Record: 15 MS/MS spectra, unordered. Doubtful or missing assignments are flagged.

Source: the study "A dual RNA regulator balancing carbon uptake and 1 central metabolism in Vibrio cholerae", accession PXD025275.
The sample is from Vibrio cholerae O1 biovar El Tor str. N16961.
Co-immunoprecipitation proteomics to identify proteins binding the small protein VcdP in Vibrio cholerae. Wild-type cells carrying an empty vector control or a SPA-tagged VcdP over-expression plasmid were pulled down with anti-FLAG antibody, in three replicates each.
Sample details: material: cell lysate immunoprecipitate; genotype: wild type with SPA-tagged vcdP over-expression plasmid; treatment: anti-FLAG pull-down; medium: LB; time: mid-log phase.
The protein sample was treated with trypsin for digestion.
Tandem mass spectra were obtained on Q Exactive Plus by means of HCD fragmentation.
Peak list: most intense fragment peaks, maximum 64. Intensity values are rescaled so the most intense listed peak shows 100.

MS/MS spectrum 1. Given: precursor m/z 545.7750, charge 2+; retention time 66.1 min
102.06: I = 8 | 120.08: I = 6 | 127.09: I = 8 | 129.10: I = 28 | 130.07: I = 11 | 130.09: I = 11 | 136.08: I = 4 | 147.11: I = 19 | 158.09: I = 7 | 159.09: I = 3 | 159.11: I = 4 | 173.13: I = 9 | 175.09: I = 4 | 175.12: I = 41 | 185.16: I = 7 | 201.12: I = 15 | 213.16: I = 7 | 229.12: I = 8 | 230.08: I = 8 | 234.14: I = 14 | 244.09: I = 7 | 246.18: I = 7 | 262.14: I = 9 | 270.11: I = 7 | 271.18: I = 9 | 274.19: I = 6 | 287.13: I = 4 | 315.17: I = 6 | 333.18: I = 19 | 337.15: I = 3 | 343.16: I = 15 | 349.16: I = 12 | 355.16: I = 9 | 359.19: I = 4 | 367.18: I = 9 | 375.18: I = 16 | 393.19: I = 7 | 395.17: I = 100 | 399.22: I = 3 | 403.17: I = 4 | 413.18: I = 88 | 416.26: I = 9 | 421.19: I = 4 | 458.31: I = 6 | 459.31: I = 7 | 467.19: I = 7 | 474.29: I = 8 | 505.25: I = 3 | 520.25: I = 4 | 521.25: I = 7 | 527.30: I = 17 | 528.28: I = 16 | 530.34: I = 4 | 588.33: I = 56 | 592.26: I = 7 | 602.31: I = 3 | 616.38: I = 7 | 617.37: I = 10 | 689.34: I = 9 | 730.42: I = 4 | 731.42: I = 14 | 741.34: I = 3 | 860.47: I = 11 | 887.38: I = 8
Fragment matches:
  102.06 immonium E
  158.09 y1-NH3
  175.12 y1
  230.08 b2
  274.19 y2
  458.31 y4
  616.38 y6
  617.37 y6 M+1
  730.42 y7
  731.42 y7 M+1
Call: DNENSAALVR with an M+2 precursor
Confidence in the match: leaning, 80%

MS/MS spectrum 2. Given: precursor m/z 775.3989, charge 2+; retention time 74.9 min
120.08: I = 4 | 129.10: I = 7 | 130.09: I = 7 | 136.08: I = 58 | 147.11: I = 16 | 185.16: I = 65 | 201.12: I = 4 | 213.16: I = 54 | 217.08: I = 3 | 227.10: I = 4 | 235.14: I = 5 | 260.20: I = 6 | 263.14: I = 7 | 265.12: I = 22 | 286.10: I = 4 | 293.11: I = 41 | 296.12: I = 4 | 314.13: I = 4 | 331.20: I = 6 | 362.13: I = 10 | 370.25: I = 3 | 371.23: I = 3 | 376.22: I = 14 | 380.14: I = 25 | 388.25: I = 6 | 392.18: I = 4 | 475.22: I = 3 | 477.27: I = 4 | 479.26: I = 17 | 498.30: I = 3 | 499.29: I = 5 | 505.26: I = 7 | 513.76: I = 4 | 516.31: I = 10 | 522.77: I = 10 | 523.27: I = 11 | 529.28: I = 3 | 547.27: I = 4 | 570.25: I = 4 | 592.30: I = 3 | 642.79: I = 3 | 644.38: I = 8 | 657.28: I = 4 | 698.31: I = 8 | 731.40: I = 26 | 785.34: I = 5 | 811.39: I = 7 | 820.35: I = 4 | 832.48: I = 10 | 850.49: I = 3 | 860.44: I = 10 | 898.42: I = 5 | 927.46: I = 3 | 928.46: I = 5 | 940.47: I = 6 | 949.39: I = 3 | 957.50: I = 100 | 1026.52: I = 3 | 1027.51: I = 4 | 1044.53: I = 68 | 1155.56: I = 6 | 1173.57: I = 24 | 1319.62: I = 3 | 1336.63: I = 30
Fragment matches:
  129.10 y1-H2O
  130.09 y1-NH3
  136.08 immonium Y
  147.11 y1
  185.16 a2
  213.16 b2
  217.08 int ES
  227.10 int PE
  235.14 int VY-CO
  260.20 y2
  263.14 int VY
  265.12 int YE-CO
  293.11 int YE
  296.12 int ESP-H2O
  314.13 int ESP
  362.13 int YES-H2O
  371.23 y3-NH3
  376.22 b3
  380.14 int YES
  388.25 y3
  392.18 int VYE
  477.27 a4
  479.26 y8²⁺
  498.30 y4-H2O
  499.29 y4-NH3
  505.26 b4
  513.76 y9-H2O²⁺
  516.31 y4
  522.77 y9²⁺
  523.27 y9²⁺ M+1
  570.25 int PESQQ
  592.30 b5
  698.31 int PESQQQ
  731.40 y6
  860.44 y7
  940.47 y8-NH3
  957.50 y8
  1026.52 y9-H2O
  1027.51 y9-NH3
  1044.53 y9
  1155.56 y10-H2O
  1173.57 y10
  1336.63 y11
Call: LVYESPESQQQIK with an M+1 precursor
Confidence in the match: confident, 99%
Explained intensity: 89% | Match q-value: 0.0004

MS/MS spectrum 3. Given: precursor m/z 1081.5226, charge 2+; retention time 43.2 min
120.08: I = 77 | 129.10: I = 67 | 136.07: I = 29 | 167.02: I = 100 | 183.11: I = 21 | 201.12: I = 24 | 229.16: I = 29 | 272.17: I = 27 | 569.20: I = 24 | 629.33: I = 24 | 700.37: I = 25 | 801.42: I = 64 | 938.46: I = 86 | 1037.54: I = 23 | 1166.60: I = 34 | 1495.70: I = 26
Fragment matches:
  120.08 immonium F
  272.17 y2
  629.33 y5
  700.37 y6
  801.42 y7
  938.46 y8
  1037.54 y9
  1166.60 y10
  1495.70 y13
Call: FSWFVDDVEVHTAQTQPR
Confidence in the match: fairly confident, 90%
Explained intensity: 57% | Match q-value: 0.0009 | Cleavage: one end was not made by the enzyme

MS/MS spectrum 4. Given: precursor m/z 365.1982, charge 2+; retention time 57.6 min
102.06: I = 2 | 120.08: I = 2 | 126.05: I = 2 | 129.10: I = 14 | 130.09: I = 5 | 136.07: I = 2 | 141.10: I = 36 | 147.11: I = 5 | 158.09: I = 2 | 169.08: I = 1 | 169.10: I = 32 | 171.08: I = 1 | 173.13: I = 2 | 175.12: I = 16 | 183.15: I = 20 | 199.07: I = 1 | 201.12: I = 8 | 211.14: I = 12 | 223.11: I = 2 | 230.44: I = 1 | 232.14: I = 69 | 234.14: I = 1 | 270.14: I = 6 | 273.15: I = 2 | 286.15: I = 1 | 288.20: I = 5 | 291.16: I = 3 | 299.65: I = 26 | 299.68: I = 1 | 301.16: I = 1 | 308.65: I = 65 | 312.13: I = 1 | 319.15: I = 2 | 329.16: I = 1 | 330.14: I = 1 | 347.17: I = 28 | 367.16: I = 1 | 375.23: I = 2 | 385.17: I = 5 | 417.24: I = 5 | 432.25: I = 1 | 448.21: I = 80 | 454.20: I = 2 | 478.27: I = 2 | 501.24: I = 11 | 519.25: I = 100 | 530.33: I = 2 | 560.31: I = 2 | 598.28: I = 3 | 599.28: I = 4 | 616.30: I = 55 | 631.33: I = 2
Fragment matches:
  141.10 int PA-CO
  158.09 y1-NH3
  169.10 int PA
  175.12 y1
  183.15 a2
  211.14 b2
  232.14 y2
  270.14 int PAT
  299.65 y6-H2O²⁺
  308.65 y6²⁺
  329.16 y3-H2O
  330.14 y3-NH3
  347.17 y3
  385.17 int PATN(deam)
  448.21 y4
  501.24 y5-H2O
  519.25 y5
  616.30 y6
Call: LPATN(deam)GR
Confidence in the match: confident, 99%
Explained intensity: 86% | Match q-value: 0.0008

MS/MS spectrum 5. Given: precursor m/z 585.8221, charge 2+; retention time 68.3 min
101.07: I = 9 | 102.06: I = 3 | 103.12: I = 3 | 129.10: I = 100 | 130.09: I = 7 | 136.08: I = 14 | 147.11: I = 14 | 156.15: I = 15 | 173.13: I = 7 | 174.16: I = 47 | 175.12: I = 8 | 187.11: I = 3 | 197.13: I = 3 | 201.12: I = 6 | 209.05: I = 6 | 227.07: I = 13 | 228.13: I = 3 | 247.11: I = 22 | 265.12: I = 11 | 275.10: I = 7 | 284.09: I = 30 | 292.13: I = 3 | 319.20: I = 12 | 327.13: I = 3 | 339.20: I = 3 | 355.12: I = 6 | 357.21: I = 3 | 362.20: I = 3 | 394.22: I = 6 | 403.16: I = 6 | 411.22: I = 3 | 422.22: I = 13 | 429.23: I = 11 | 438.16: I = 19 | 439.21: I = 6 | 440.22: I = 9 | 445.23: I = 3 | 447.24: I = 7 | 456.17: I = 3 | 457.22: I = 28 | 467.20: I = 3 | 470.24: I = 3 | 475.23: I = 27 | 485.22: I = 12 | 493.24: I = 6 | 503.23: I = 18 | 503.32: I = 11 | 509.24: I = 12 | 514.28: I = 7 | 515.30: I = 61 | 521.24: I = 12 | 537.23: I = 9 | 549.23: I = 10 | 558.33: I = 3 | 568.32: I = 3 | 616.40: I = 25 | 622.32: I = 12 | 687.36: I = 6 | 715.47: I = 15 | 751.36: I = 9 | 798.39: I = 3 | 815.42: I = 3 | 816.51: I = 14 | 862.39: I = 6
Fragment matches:
  102.06 a1
  129.10 y1-H2O
  130.09 y1-NH3
  147.11 y1
  201.12 y2-NH3
  209.05 b2-H2O
  227.07 b2
  284.09 b3
  319.20 y3
  355.12 b4
  357.21 int AITA
  438.16 b5-H2O
  456.17 b5
  503.32 y5
  537.23 b6-H2O
  616.40 y6
  715.47 y7
  816.51 y8
Call: EN(-nh3)GATVIAITAK
Confidence in the match: leaning, 75%

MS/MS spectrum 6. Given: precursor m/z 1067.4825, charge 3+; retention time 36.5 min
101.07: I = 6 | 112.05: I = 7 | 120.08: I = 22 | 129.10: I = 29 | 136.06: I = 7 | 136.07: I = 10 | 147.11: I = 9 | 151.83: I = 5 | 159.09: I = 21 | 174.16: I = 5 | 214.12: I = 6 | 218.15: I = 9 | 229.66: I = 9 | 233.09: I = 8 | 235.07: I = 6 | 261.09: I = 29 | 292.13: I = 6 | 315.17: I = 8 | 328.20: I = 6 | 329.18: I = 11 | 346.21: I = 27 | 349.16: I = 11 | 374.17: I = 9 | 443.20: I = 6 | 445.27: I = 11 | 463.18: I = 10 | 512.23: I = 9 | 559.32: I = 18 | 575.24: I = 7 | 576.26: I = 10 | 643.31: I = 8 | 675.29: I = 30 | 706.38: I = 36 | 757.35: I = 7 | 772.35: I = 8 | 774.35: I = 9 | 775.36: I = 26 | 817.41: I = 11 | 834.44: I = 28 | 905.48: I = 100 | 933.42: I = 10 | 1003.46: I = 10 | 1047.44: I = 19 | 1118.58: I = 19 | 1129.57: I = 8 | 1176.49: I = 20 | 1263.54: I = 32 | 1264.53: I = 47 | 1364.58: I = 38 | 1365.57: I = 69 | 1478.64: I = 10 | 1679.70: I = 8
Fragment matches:
  101.07 immonium Q
  120.08 immonium F
  129.10 y1-H2O
  147.11 y1
  159.09 immonium W
  214.12 int NV
  218.15 y2
  235.07 int SM(ox)
  328.20 y3-H2O
  329.18 y3-NH3
  346.21 y3
  445.27 y4
  463.18 b4
  559.32 y5
  576.26 b5
  706.38 y6
  757.35 b7-H2O
  775.36 b7
  817.41 y7-NH3
  834.44 y7
  905.48 y8
  1047.44 y19-NH3²⁺
  1118.58 y10
  1176.49 y22-NH3²⁺
Call: VESM(ox)IAQGNSGAN(deam)GWEDGDFNVAQFNVQAK
Confidence in the match: tentative, 50%
Could also be: VESM(ox)IAQGNSGANGWEDGDFNVAQFNVQAK with an M+1 precursor [doubtful, 30%]; VESM(ox)IAQGN(deam)SGANGWEDGDFNVAQFNVQAK [doubtful, 10%]
A deamidated peptide is hard to tell from a heavier isotope of the unmodified one.

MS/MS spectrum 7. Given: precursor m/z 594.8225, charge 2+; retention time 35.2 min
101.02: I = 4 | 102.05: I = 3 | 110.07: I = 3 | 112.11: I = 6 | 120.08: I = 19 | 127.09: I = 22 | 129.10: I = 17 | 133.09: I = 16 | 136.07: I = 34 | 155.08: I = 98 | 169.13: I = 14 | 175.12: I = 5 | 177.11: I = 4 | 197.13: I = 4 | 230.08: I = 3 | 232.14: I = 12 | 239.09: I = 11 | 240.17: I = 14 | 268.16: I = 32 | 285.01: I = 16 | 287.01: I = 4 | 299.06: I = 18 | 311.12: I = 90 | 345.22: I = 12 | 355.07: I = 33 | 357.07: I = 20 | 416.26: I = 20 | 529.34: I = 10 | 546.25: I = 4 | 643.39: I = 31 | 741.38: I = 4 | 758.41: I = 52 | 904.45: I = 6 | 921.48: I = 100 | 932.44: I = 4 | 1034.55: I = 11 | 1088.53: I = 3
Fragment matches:
  127.09 a2
  136.07 immonium Y
  155.08 b2
  175.12 y1
  230.08 int DN
  232.14 y2
  240.17 a3
  268.16 b3
  345.22 y3
  416.26 y4
  529.34 y5
  546.25 b5
  643.39 y6
  741.38 y7-NH3
  758.41 y7
  904.45 y8-NH3
  921.48 y8
  1034.55 y9
Call: (+26)-AGIYDNLALGR
Confidence in the match: fairly confident, 85%
Explained intensity: 62% | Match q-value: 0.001

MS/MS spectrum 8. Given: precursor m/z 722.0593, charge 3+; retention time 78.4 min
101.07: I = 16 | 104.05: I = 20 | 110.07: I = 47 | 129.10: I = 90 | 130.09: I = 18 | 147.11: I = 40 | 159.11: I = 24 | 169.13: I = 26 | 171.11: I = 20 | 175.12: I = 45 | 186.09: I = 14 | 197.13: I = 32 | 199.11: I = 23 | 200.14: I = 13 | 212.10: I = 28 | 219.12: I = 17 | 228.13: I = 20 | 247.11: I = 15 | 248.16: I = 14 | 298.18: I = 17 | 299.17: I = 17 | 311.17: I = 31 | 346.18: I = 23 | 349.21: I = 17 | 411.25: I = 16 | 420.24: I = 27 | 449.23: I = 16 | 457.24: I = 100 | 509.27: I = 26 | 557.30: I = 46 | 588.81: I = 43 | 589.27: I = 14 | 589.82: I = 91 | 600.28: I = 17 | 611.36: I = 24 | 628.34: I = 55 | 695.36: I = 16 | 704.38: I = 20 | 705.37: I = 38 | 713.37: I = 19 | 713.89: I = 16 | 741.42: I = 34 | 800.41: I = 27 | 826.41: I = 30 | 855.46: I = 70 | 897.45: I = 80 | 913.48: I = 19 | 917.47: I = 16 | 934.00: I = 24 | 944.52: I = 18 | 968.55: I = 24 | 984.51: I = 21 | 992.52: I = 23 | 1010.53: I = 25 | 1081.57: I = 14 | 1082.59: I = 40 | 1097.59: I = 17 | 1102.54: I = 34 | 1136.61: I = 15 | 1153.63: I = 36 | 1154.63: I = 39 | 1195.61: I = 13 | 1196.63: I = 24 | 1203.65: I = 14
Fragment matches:
  104.05 immonium M
  110.07 immonium H
  129.10 y1-H2O
  130.09 y1-NH3
  147.11 y1
  169.13 a2
  171.11 int PT-CO
  186.09 int AN
  197.13 b2
  199.11 int PT
  200.14 int NL-CO
  212.10 int PN
  228.13 int NL
  248.16 y2
  298.18 b3
  299.17 int IAN
  311.17 int PNV
  349.21 y3
  420.24 y4
  509.27 b5
  557.30 y5
  600.28 int PNVSMA
  628.34 y6
  695.36 b7
  741.42 y7
  826.41 b8
  855.46 y8
  897.45 b9
  968.55 y9
  992.52 b10-H2O
  1010.53 b10
  1081.57 b11
  1082.59 y10
  1136.61 y11-NH3
  1153.63 y11
  1154.63 y11 M+1
  1195.61 b12
  1196.63 b12 M+1
Call: VPTPNVSMAIANLNLAHATTK with an M+1 precursor
Confidence in the match: fairly confident, 95%
Could also be: PVTPNVSMAIANLNLAHATTK with an M+1 precursor [doubtful, 5%]
The peaks leave doubt about the order of one residue pair.
Explained intensity: 61% | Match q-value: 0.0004

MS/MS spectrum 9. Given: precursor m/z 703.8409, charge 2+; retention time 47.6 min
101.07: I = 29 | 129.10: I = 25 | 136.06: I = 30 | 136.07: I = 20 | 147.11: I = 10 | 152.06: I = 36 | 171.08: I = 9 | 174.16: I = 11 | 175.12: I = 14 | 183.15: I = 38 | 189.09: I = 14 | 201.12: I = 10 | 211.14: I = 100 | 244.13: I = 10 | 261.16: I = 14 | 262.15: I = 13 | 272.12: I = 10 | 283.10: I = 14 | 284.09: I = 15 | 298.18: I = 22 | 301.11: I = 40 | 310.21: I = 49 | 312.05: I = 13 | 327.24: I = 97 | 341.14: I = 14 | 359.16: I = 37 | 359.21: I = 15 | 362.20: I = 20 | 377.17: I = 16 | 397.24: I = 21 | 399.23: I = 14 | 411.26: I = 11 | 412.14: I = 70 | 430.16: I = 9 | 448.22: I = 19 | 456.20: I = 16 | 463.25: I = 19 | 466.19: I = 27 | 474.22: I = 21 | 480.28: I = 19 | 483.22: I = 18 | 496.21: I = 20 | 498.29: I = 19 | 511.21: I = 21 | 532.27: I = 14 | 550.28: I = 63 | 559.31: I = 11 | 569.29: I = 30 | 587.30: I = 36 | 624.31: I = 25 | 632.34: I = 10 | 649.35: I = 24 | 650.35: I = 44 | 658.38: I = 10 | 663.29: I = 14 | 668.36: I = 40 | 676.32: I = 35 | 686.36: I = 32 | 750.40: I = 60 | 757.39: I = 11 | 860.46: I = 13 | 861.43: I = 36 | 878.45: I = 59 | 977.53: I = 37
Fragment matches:
  101.07 immonium Q
  129.10 y1-H2O
  147.11 y1
  244.13 y2-NH3
  261.16 y2
  284.09 b3-H2O
  301.11 int N(deam)GQ
  362.20 y3
  412.14 b4-H2O
  430.16 b4
  463.25 y4
  511.21 b5-H2O
  532.27 y5-H2O
  550.28 y5
  649.35 y6
  750.40 y7
  861.43 y8-NH3
  878.45 y8
  977.53 y9
Call: EN(deam)GQVQTVSTTNK
Confidence in the match: leaning, 65%
Could also be: ENGQ(deam)VQTVSTTNK [doubtful, 30%]
The peaks do not settle the modification site.

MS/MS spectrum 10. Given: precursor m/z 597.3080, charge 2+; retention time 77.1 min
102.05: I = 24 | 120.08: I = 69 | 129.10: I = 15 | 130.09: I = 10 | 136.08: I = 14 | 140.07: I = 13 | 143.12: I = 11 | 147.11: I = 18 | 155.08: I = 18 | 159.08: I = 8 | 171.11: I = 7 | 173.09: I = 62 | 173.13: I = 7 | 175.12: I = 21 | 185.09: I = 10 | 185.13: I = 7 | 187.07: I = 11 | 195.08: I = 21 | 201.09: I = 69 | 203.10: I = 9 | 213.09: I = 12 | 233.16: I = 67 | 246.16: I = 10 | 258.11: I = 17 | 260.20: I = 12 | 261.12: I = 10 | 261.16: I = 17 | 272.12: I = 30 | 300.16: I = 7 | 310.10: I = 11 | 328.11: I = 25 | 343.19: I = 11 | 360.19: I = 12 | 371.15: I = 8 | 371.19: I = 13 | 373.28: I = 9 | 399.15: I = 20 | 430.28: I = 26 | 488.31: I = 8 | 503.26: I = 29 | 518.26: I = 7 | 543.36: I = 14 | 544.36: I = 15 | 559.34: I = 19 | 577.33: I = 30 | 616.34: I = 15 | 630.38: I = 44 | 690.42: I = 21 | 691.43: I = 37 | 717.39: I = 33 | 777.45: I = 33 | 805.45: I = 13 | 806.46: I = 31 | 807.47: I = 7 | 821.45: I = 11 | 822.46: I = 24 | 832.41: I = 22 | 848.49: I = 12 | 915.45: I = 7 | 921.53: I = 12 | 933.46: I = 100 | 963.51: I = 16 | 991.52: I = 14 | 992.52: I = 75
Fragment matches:
  102.05 immonium E
  120.08 immonium F
  173.09 a2
  175.12 y1
  201.09 b2
  246.16 y2
  258.11 b3
  430.28 y4
  543.36 y5
  544.36 y5 M+1
  690.42 y6
  691.43 y6 M+1
  805.45 y7
  806.46 y7 M+1
  991.52 y9
  992.52 y9 M+1
Call: AEGEDFIALAR with an M+2 precursor
Confidence in the match: confident, 99%
Explained intensity: 37% | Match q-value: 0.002
Another precursor seems to contribute: ETDAFAADLIK/2 at m/z 597.31, with y1 147.11, y2 260.20, y3 373.28, y4 488.31, y5 559.34, y6 630.38, y7 777.45, y8 848.49, y9 963.51

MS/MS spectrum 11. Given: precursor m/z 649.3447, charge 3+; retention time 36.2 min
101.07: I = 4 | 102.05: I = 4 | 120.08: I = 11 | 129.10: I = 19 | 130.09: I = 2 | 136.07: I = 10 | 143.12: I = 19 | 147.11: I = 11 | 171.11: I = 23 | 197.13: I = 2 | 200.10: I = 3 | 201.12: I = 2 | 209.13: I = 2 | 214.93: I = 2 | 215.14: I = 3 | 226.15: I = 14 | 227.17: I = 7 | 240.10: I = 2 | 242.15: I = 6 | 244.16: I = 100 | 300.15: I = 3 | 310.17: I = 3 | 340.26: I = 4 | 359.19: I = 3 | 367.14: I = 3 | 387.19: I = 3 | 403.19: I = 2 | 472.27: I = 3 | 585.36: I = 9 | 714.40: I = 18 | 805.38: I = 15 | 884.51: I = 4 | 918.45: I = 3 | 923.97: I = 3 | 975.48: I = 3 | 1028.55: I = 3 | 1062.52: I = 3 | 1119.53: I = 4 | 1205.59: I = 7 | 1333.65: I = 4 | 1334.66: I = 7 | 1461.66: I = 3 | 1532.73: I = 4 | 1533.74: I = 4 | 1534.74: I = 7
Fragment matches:
  101.07 immonium Q
  102.05 immonium E
  129.10 y1-H2O
  130.09 y1-NH3
  143.12 a2
  147.11 y1
  171.11 b2
  200.10 int AQ
  226.15 y2-H2O
  227.17 int II
  242.15 b3
  244.16 y2
  300.15 int GIE
  359.19 y3
  387.19 int SGIE
  472.27 y4
  585.36 y5
  714.40 y6
  805.38 b8
  884.51 y8
  918.45 b9
  923.97 y18²⁺
  975.48 b10
  1028.55 y10
  1062.52 b11
  1119.53 b12
Call: VAAQQGVELGSGIEIIDPK with a sodium ion in place of a proton (+21.982 Da) (unlocalised)
Confidence in the match: fairly confident, 90%

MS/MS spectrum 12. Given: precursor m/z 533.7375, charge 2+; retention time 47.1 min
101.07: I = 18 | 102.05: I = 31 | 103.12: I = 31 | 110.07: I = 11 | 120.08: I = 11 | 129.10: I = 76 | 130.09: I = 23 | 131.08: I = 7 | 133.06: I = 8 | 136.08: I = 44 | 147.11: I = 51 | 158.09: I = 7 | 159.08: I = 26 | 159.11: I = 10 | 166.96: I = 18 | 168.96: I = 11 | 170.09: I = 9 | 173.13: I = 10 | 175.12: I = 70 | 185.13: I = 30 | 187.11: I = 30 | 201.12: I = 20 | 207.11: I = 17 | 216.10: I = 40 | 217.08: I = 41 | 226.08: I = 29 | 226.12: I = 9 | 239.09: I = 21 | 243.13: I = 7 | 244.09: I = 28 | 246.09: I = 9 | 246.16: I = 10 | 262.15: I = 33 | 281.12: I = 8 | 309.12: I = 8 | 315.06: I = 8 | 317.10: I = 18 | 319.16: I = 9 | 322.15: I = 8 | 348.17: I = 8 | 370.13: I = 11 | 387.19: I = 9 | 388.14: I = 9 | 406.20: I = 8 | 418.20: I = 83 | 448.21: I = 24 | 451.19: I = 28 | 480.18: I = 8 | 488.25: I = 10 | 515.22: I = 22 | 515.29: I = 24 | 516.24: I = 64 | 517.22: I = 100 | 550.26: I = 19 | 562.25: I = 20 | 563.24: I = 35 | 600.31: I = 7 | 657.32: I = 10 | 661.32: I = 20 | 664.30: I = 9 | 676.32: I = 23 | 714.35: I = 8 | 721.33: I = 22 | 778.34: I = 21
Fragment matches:
  102.05 a1
  158.09 y1-NH3
  159.08 a2
  175.12 y1
  322.15 y2
  451.19 y3
  550.26 y4
  600.31 y5-CH4SO
  657.32 y6-CH4SO
  664.30 y5
  714.35 y7-CH4SO
  721.33 y6
  778.34 y7
Call: EGTGGNVEM(ox)R with an M+1 precursor
Confidence in the match: confident, 99%
Explained intensity: 18% | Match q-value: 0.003

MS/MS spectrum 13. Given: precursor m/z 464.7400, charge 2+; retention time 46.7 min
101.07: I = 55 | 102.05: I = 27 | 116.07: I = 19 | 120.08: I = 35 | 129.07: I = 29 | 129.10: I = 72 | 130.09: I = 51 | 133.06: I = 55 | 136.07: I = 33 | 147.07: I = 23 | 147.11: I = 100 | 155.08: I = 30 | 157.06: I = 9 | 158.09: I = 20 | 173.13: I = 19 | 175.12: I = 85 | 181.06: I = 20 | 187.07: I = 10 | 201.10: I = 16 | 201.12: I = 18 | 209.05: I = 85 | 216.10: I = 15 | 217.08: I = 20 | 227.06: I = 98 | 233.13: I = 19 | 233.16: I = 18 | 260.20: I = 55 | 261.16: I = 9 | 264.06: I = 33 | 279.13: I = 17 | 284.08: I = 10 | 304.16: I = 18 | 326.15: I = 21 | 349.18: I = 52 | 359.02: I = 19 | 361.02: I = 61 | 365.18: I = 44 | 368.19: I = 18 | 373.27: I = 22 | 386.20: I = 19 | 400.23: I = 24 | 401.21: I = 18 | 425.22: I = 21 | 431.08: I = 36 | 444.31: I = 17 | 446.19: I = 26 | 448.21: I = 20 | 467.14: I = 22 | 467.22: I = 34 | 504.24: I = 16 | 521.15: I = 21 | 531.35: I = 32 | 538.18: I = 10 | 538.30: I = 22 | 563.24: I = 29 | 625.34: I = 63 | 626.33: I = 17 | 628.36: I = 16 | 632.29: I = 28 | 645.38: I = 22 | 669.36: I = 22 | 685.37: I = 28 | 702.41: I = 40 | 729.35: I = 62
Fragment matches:
  102.05 a1
  129.10 y1-H2O
  130.09 y1-NH3
  147.11 y1
  209.05 b2-H2O
  227.06 b2
  260.20 y2
  284.08 b3
  373.27 y3
  386.20 int NSAI
  444.31 y4
  467.14 b5-H2O
  531.35 y5
  538.18 b6-H2O
  628.36 y6-NH3
  645.38 y6
  685.37 y7-NH3
  702.41 y7
Call: EN(-nh3)GNSAILK
Confidence in the match: leaning, 75%

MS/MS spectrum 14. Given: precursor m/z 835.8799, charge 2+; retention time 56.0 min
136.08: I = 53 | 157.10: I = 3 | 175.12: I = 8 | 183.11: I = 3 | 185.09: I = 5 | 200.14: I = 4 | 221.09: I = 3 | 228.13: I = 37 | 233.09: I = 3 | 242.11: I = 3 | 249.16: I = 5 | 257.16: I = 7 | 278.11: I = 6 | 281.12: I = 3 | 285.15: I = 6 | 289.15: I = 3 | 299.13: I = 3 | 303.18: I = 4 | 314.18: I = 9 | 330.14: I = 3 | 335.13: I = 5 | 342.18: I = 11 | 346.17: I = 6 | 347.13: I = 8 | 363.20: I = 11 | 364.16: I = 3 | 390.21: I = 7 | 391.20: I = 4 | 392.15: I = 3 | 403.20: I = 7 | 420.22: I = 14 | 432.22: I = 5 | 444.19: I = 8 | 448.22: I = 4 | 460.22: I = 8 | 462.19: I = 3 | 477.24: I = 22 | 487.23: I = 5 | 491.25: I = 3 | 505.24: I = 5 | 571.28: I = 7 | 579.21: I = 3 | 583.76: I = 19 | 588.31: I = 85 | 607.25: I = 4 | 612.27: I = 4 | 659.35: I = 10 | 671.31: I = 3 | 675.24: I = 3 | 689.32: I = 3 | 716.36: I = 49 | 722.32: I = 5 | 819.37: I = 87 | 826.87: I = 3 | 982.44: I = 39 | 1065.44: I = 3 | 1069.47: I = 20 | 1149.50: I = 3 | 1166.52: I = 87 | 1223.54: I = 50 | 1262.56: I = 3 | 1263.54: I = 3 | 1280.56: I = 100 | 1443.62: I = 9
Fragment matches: none made
Call: no reliable match

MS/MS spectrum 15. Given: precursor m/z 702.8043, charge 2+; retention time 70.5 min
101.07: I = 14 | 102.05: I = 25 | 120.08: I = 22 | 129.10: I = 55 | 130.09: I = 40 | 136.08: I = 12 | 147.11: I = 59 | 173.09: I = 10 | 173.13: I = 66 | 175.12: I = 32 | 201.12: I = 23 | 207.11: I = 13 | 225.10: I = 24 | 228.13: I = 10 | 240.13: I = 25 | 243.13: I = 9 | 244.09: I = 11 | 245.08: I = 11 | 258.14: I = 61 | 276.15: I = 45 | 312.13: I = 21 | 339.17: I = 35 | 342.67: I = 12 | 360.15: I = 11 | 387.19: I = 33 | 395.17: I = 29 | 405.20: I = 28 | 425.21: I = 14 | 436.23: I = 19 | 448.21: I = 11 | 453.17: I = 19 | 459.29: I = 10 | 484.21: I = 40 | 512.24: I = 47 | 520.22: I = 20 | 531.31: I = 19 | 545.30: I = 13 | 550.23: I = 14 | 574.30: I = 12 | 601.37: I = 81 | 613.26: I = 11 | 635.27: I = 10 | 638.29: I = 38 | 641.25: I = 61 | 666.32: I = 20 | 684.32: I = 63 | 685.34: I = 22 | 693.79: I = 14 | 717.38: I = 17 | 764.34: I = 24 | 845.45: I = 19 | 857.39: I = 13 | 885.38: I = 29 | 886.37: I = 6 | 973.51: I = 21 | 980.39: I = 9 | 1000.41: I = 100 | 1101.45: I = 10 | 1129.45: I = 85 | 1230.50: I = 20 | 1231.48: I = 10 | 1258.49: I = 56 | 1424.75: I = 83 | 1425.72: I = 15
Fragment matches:
  102.05 immonium E
  120.08 immonium F
  129.10 y1-H2O
  130.09 y1-NH3
  147.11 y1
  258.14 y2-H2O
  276.15 y2
  312.13 b6-H2O²⁺
  360.15 int PFD
  387.19 y3-H2O
  405.20 y3
  520.22 y4
  641.25 b6
  693.79 parent-H2O²⁺
  764.34 y6
  857.39 a8
  885.38 b8
  1000.41 b9
  1101.45 a10
  1129.45 b10
  1230.50 a11
  1258.49 b11
Call: SN(-nh3)GNREPFDEEK
Confidence in the match: doubtful, 25%
Could also be: SNGN(-nh3)REPFDEEK [doubtful, 15%]
The peaks do not settle the modification site.